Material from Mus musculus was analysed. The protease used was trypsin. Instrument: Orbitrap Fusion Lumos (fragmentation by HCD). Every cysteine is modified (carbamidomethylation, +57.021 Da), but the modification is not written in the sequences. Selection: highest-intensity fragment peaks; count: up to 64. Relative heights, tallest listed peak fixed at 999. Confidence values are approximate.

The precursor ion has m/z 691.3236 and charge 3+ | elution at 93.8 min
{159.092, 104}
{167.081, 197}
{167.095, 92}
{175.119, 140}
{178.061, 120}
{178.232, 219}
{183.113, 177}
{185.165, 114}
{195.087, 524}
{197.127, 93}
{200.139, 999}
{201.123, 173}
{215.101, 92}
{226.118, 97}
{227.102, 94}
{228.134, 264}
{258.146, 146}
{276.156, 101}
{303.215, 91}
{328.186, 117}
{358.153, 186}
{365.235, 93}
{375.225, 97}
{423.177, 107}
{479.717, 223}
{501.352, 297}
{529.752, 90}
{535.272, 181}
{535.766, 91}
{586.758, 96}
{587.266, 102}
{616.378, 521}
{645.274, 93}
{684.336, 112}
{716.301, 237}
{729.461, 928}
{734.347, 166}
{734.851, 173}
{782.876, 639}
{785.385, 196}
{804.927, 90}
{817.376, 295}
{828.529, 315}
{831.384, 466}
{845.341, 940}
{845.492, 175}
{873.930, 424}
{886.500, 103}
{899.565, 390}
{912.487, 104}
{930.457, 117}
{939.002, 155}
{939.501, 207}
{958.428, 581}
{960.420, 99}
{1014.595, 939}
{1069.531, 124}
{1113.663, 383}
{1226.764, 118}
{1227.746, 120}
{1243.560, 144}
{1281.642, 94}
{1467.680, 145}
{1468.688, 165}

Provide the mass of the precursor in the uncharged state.
2070.949 Da, where the mass equals 3 times (m/z − 1.00728).

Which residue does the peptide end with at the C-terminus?
It is lysine (K).

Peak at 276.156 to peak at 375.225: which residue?
The residue mass of valine (V) is 99.068, which matches the gap of 99.069.

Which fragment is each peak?
a(2) = 200.14, y(12) 2+ = 782.88, y(14)-H3PO4 2+ = 873.93, y(13)-H3PO4 2+ = 817.38, b(2) = 228.13, y(8) 2+ = 535.27, y(11) 2+ isotope = 734.85, y(11) 2+ = 734.35, y(11) isotope = 1468.69, y(2)-H2O = 258.15, y(11) = 1467.68, y(8) = 1069.53, y(15)-H3PO4 2+ = 930.46, imm. W = 159.09, b(5)-H2O = 587.27, y(2) = 276.16, y(3) = 375.23

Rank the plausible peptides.
- NIIS(ph)PPWDFRDFEVEK - 99%
Likely also present: GHYTEGAELVDAVLDVVRK [z=3] - b(2) = 195.09, y(2) = 303.22, b(3) = 358.15, y(4) = 501.35, y(5) = 616.38, b(7) = 716.30, y(6) = 729.46, y(7) = 828.53, b(8) = 845.34, y(8) = 899.57, b(9) = 958.43, y(9) = 1014.60, y(10) = 1113.66, b(12) = 1243.56